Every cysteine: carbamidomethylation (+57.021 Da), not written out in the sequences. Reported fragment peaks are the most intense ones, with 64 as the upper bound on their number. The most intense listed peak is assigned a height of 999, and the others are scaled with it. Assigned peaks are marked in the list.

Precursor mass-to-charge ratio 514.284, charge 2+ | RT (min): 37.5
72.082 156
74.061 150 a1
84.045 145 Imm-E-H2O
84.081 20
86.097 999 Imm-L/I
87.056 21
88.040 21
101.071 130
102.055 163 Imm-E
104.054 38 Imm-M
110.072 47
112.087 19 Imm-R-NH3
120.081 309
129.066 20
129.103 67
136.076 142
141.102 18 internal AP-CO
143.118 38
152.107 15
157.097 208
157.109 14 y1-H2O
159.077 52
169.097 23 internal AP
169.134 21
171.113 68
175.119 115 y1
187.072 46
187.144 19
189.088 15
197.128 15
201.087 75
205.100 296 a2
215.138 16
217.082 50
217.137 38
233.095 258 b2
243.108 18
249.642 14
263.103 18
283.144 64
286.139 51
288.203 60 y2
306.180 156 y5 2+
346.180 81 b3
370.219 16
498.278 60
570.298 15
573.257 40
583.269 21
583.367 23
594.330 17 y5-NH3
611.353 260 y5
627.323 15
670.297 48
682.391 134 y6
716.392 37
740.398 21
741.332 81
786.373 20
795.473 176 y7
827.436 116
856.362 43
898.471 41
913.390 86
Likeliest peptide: TMLAPPELR, very high
Modifications: none | Chemical formula: C45H78N12O13S | Calculated mass: 1026.5532 Da | Cleavages seen: 5 of 8
Another precursor seems to contribute: LGDASYNMR [z=2] - b2 at 171.11 | b3 at 286.14 | y4 at 583.27 | y5 at 670.30 | y6 at 741.33 | y7 at 856.36 | y8 at 913.39

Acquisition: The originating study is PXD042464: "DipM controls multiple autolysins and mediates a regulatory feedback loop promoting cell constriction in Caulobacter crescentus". Source species: Caulobacter vibrioides. Sample conditions: strain: NA1000 derivative; material: cells; extract: anti-FLAG co-immunoprecipitation after formaldehyde crosslinking. Protease used: trypsin. Precursors were fragmented using HCD; instrument: Q Exactive Plus.